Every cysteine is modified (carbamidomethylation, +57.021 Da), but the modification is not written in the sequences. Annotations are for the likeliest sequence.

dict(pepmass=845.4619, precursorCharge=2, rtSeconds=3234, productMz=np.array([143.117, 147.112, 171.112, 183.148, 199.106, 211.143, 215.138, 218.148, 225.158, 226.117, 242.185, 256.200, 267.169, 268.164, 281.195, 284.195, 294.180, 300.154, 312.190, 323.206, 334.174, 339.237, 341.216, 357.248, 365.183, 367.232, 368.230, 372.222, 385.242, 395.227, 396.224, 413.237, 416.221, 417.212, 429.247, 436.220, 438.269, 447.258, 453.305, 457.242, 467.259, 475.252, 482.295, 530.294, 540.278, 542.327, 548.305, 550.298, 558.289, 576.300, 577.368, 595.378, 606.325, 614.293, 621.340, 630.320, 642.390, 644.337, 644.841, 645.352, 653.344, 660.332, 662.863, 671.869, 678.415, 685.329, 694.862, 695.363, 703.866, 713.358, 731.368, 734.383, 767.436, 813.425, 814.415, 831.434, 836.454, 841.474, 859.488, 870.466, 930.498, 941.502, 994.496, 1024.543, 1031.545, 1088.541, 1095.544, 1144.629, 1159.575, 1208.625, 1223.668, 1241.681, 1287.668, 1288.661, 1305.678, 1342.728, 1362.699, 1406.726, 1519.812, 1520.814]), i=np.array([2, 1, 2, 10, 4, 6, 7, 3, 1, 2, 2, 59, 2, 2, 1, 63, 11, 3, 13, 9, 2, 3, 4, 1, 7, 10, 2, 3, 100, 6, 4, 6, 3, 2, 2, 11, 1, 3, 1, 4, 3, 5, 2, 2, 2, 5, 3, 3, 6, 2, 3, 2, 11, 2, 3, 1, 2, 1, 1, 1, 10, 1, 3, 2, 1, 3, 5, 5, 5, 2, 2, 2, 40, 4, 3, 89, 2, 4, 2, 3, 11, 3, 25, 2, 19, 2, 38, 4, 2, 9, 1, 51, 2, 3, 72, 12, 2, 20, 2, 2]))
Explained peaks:
y1: 147.112
y2: 218.148
y3: 365.183
y4: 436.220
y6: 606.325
y7: 734.383
y8: 831.434
y8^2: 416.221
y9: 994.496
y10: 1095.544
y11: 1208.625
y12: 1305.678
y12^2: 653.344
y13: 1406.726
y13^2: 703.866
y14: 1519.812
b2: 284.195
b3: 385.242
b4: 482.295
b5: 595.378
b7: 859.488
y4-64: 372.222
y6-64: 542.327
y8-64: 767.436
y8-17: 814.415
y9-64: 930.498
y10-64: 1031.545
y11-64: 1144.629
y12-64: 1241.681
y12-18: 1287.668
y12-17: 1288.661
y12-64^2: 621.340
y12-18^2: 644.337
y13-64: 1342.728
y13-64^2: 671.869
y13-18^2: 694.862
b2-17: 267.169
b3-18: 367.232
b5-18: 577.368
b6-18: 678.415
b7-18: 841.474
a1: 143.117
a2: 256.200
a3: 357.248
precursor-18^2: 836.454
int GL: 171.112
int PI-28: 183.148
int TP: 199.106
int PI: 211.143
int LT: 215.138
int PQ: 226.117
int LTP-18: 294.180
int LTP: 312.190
int PQGL: 396.224
int TPIT: 413.237
int PQGLA: 467.259
int PITY: 475.252
int PQGLAM[Oxidation]: 614.293
y12-18^2 iso1: 644.841
y13-18^2 iso1: 695.363
y14 iso1: 1520.814
Likeliest peptide: K[Acetyl]LTPITYPQGLAM[Oxidation]AK (90%)
Formula: C77H128N18O22S
Error: -4.7 ppm
Explained intensity: 89%
Bonds covered: 13 of 14
From protein: Ras-related C3 botulinum toxin substrate 1 (Rac1, P63001)
Precursor neutral mass: 1688.909 Da
Order not fixed by the main ion series: G10-L11

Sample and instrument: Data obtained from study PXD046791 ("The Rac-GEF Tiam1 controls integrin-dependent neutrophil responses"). Organism of origin: Mus musculus. Conditions of this sample: material: neutrophils; treatment: fMLP; bait GST-Rac1-G15A; extract: GST-Rac1-G15A pull-down, high-pH reversed-phase fractions. Protease used: trypsin. Instrument: Orbitrap Fusion Lumos; fragmentation: HCD.